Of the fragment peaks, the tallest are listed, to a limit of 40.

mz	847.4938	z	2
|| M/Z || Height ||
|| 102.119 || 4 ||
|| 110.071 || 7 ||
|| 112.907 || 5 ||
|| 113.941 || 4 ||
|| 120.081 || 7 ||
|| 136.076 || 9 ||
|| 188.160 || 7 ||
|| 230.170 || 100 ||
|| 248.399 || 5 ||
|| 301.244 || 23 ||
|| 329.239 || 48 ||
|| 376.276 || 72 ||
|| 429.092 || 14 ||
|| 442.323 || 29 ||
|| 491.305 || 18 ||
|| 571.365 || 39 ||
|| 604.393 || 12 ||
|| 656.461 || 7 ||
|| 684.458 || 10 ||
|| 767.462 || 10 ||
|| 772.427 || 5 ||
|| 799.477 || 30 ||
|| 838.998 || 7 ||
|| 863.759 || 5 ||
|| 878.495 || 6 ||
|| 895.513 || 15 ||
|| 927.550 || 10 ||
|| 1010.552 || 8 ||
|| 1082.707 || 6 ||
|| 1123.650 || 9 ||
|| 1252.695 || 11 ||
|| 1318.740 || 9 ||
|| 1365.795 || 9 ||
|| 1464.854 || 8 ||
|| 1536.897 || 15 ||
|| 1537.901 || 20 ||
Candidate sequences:
* [TMT6plex]-VIELDQYLDK[TMT6plex]	0.99
Precursor mass error: +1.6 ppm | Cleavages seen: 9 of 9 | Source protein: Ectonucleotide pyrophosphatase/phosphodiesterase family member 5 (Enpp5, P84039) | Species: Rattus norvegicus | Observed mass: 1692.973 Da | Order taken from the database: none
Matched peaks: 376.276 -> y1 +K[TMT6plex]; 491.305 -> y2 +D; 604.393 -> y3 +L; 767.462 -> y4 +Y; 895.513 -> y5 +Q; 1010.552 -> y6 +D; 329.239 -> b1 +[TMT6plex]-V; 442.323 -> b2 +I; 571.365 -> b3 +E; 684.458 -> b4 +L; 799.477 -> b5 +D; 927.550 -> b6 +Q; 878.495 -> y5-NH3; 301.244 -> a1; 656.461 -> a4; 136.076 -> Imm-Y; 230.170 -> whole tag

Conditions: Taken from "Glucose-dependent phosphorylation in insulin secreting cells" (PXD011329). organism=Rattus norvegicus. The study asks how glucose stimulation changes protein phosphorylation and kinase activity over time in insulin-secreting rat beta-cells. INS-1E cells were exposed to high glucose (16.7 mM) or kept at low glucose (2.5 mM) for 5, 30 and 60 min. Samples were TMT10plex-multiplexed, so each run holds several conditions, and both phospho-enriched and non-enriched fractions were analysed. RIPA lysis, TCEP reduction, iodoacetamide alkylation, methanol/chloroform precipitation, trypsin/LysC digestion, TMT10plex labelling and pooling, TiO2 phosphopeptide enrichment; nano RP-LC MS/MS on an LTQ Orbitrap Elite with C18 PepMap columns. Sample details: strain: INS-1E; material: cell lysate; medium: Krebs-Ringer bicarbonate HEPES buffer; multiplexed conditions: high glucose 16.7 mM and low glucose 2.5 mM at 5, 30 and 60 min. The peptides result from digestion with trypsin. Spectrometer: LTQ Orbitrap Elite.